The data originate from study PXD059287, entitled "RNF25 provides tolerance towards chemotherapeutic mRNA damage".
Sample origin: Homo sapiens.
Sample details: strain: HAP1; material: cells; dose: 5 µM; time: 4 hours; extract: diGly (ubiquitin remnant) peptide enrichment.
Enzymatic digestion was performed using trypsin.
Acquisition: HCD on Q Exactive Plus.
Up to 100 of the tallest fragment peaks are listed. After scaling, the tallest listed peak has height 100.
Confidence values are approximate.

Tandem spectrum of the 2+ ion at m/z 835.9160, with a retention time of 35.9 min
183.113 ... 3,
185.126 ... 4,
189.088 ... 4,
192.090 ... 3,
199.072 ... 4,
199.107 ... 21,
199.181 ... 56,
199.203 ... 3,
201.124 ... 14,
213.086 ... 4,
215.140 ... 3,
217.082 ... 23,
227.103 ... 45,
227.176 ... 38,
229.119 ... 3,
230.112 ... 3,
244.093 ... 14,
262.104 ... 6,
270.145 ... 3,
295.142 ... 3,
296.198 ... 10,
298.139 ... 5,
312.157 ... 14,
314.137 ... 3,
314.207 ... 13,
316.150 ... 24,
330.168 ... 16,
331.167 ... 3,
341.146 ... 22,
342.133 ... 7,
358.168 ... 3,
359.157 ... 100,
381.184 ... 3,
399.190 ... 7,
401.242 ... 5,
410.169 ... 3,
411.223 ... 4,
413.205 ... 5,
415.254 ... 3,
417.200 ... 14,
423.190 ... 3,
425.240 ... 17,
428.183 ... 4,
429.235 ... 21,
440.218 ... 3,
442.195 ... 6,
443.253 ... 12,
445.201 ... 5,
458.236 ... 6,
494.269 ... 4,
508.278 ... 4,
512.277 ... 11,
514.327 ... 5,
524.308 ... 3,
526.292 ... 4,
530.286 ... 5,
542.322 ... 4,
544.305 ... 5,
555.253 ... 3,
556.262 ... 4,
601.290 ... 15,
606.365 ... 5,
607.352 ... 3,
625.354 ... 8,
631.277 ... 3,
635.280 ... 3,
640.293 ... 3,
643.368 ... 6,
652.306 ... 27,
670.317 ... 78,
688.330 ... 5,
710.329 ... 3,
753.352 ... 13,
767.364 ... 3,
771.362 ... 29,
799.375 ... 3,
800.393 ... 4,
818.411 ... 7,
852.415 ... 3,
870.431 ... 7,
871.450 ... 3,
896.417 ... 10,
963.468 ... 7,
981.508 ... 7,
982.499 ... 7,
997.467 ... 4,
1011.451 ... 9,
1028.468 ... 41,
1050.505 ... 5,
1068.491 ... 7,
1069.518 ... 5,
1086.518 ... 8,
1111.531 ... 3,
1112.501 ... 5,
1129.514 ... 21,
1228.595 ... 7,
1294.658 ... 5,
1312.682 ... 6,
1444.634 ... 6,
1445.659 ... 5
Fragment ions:
ion	m/z
y2 +EN	262.104
y3 +P	359.157
y4 +K(+114.04)	601.290
y5 +S	688.330
y8 +PDQ	1028.468
y9 +T	1129.514
y10 +V	1228.595
y12 +SE	1444.634
b2 +IL	227.176
b3 +S	314.207
b4 +E	443.253
b5 +V	542.322
b6 +T	643.368
b11	1312.682
y2-H2O	244.093
y3-H2O	341.146
y3-NH3	342.133
y5-H2O	670.317
y8-NH3	1011.451
y9-NH3	1112.501
y9-H2O^2+	556.262
b3-H2O	296.198
b4-H2O	425.240
b5-H2O	524.308
b6-H2O	625.354
b11-H2O	1294.658
a2	199.181
a4	415.254
a5	514.327
internal LS-H2O	183.113
internal SE-CO	189.088
internal SE-H2O	199.072
internal TP	199.107
internal LS	201.124
internal PD	213.086
internal SE	217.082
internal PE	227.103
internal EV	229.119
internal SEV-H2O	298.139
internal LSE-H2O	312.157
internal TPD	314.137
internal SEV	316.150
internal LSE	330.168
internal VTPD	413.205
internal SEVT	417.200
internal LSEV	429.235
internal TPDQ	442.195
internal QSK(+114.04)	458.236
Sequences that fit:
* ILSEVTPDQSK(+114.04)PEN: 0.99
Mods: a diglycine remnant of ubiquitin on K11
Formula: C70H115N19O28
Precursor mass error: +0.9 ppm
Share of listed intensity explained: 72%
Cleavages seen: 9 of 13
Source protein: Protein Mis18-beta (OIP5, O43482)
Residues: 216-229
Taxon: Homo sapiens
Observed mass: 1669.817 Da